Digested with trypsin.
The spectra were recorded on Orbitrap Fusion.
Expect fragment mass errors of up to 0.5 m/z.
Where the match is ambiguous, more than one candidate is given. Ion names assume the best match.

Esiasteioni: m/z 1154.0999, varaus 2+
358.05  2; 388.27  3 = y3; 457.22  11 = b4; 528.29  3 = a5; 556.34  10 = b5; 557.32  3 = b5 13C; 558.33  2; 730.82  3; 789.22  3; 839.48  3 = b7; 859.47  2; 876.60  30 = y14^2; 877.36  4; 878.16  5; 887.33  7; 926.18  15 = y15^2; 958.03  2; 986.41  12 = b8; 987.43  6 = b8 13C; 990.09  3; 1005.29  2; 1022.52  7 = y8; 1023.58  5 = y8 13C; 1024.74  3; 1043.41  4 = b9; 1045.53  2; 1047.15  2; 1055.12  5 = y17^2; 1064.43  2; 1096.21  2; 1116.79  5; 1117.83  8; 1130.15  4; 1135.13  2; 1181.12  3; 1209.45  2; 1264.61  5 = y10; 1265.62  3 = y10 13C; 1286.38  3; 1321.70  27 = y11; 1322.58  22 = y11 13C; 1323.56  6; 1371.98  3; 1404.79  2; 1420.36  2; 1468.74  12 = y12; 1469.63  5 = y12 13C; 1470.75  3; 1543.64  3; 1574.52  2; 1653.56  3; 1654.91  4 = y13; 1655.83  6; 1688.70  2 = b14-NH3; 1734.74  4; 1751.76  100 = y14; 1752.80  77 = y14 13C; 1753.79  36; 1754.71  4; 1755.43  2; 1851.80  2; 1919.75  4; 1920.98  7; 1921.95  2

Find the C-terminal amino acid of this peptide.
Lysine, written K.

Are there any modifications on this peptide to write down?
Nope.

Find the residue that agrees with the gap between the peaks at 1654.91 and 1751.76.
The peaks are 96.85 apart, matching proline (P) with residue mass 97.05.

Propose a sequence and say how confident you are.
VVEEVPWFGLEQEYTLLQK
Estimated confidence: 99%

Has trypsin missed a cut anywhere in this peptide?
Missed sites: 0.